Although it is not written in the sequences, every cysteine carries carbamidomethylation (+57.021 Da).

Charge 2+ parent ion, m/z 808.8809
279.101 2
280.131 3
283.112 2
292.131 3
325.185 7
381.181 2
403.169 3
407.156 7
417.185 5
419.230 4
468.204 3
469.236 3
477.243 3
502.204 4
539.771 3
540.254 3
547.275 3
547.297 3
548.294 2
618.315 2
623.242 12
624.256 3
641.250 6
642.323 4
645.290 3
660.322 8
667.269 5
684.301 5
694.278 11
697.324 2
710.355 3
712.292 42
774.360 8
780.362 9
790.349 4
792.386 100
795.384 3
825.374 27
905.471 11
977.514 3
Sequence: DYQSFAIPGVASTFN [99%]
Mods: none | Chemical formula: C74H105N17O24 | Monoisotopic mass: 1615.7518 Da | Precursor mass error: -2.8 ppm | Explained intensity: 72% | Bonds covered: 8 of 14 | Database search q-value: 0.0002 | Species: Caulobacter vibrioides | Observed mass: 1615.747 Da | Peptide ends: one end was not made by the enzyme
Peak annotations: 792.386 y8; 712.292 b6; 825.374 b7; 623.242 b5-H2O; 905.471 y9; 694.278 b6-H2O; 407.156 b3; 325.185 int. PGVA; 641.250 b5; 684.301 a6; 419.230 int. SFAI; 280.131 y2; 468.204 y4; 279.101 b2; 381.181 y3

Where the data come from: The analysed material came from Caulobacter vibrioides NA1000. Conditions of this sample: strain: NA1000; medium: PYE. Proteins were cut into peptides with trypsin. The measurements were made on timsTOF Pro.